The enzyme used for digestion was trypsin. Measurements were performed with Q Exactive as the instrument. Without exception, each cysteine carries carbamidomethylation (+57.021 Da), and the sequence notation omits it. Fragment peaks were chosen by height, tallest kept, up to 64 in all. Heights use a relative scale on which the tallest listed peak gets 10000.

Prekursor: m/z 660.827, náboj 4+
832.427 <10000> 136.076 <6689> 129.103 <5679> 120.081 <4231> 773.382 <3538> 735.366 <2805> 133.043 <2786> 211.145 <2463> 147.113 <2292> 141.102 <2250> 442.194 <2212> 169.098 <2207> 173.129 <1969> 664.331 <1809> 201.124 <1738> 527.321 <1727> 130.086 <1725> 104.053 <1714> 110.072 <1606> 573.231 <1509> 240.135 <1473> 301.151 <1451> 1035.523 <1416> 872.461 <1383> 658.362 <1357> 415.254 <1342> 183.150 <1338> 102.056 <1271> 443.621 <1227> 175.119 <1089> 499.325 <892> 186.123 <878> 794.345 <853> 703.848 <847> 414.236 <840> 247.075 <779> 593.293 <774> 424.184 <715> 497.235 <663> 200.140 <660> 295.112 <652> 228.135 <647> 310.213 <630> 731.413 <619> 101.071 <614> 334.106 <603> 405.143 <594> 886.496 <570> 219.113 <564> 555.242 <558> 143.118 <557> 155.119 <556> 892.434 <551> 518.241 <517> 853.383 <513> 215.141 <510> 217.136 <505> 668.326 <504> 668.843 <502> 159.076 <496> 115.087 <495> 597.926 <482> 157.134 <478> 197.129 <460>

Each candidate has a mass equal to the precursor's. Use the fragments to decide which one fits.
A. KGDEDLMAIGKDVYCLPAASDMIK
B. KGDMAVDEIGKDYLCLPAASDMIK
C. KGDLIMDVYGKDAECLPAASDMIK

C (KGDLIMDVYGKDAECLPAASDMIK). The matched b and y ions number 7 for A, 7 for B and 15 for C.

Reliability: confident, 99%
Peak identities:
147.113 y1
593.293 y5
664.331 y6
735.366 y7
832.427 y8
186.123 b2
301.151 b3
414.236 b4
527.321 b5
658.362 b6
773.382 b7
872.461 b8
1035.523 b9
668.326 b12^2
703.848 b13^2
129.103 y1-18
130.086 y1-17
169.098 b2-17
499.325 a5
159.076 int AS
183.150 int LP-28
211.145 int LP
240.135 int PAA
247.075 int MD
334.106 int SDM
405.143 int ASDM
442.194 int PAASD
573.231 int PAASDM
102.056 immonium E
104.053 immonium M
133.043 immonium C(cam)
136.076 immonium Y